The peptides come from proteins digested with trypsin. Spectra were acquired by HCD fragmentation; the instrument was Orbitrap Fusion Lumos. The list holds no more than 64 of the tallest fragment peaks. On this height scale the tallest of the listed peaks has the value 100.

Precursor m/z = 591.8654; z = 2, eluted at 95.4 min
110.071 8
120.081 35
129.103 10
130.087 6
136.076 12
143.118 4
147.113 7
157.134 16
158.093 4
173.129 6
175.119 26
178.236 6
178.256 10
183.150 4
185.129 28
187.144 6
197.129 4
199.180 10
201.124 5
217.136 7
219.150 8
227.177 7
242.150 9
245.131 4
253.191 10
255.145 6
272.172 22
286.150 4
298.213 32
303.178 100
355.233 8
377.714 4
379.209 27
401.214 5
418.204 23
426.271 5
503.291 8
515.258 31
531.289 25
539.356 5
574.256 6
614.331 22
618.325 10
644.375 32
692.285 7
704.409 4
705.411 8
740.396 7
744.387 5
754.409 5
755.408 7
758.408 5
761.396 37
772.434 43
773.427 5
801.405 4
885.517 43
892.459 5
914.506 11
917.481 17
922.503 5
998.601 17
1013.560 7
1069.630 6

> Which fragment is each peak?
mz,ion
175.119,y1 +R
303.178,y2 +Q
418.204,y3 +N[+0.9840]
531.289,y4 +L
644.375,y5 +L
772.434,y6 +Q
885.517,y7 +L
998.601,y8 +I
1069.630,y9 +A
185.129,b2 +LA
298.213,b3 +I
539.356,b5 +LQ
158.093,y1-NH3
286.150,y2-NH3
755.408,y6-NH3
157.134,a2
199.180,int IL-CO
227.177,int IL
242.150,int LQ
355.233,int ILQ
426.271,int AILQ

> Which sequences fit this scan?
LAILQLLN[+0.9840]QR, secure, 99%

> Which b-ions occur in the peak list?
b2, b3 and b5.